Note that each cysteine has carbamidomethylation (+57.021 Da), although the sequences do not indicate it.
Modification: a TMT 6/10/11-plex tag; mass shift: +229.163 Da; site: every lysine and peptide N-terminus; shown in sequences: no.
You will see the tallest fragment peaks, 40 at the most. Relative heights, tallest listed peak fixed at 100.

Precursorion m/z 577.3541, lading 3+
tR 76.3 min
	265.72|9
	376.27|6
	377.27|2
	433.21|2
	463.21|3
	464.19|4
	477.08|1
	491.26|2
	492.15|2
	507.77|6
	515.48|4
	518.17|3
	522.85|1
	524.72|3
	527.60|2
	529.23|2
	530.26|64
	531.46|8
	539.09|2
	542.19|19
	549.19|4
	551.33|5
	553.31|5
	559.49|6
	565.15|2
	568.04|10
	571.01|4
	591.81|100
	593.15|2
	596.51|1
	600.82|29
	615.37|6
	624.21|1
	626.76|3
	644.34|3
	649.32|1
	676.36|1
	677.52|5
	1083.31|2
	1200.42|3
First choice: LGSTVVDLSVPGK, 90%
Modifications: only the fixed ones; Monoisotopic mass: 1729.0391 Da; Error: +0.8 ppm; Matched intensity: 74%; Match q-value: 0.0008; Species: Mus musculus; Measured neutral mass: 1729.040 Da
Interpreted peaks: b_10-18^2 = 591.81, y_3 = 530.26, b_10^2 = 600.82, b_9-18^2 = 542.19, y_3^2 = 265.72, y_3 M+1 = 531.46, b_8^2 = 507.77, y_1 = 376.27, b_9^2 = 551.33, y_2 = 433.21, y_1 M+1 = 377.27

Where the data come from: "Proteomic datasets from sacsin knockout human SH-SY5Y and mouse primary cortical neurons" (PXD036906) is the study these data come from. The analysed material came from Mus musculus. The digestion used trypsin. For these spectra the fragmentation method was CID. MS2 resolution: low (0.5 m/z tolerance).